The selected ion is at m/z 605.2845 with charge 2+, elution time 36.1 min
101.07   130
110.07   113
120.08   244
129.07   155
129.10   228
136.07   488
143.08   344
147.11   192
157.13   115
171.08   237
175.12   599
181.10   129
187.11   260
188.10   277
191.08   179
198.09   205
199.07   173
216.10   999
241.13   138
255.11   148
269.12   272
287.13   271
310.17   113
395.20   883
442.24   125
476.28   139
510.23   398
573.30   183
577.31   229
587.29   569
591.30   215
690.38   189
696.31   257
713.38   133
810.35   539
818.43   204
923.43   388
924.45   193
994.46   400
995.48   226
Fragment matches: b2 at 216.10, y3 at 395.20, y1 at 175.12, y6 at 810.35, Y immonium at 136.07, y8 at 994.46, y4 at 510.23, y7 at 923.43, a2 at 188.10, b3-H2O at 269.12, b3 at 287.13, y5 at 696.31, b2-H2O at 198.09, b2-NH3 at 199.07
Possible sequences:
1. NTAINWN(deam)GYR, 99%
Modifications: deamidation on N7
Calculated mass: 1208.5574 Da
Precursor mass error: -2.5 ppm
Intensity explained: 55%
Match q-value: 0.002
Precursor neutral mass: 1208.554 Da

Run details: The proteins had been digested by trypsin. Instrument used: Q Exactive HF-X.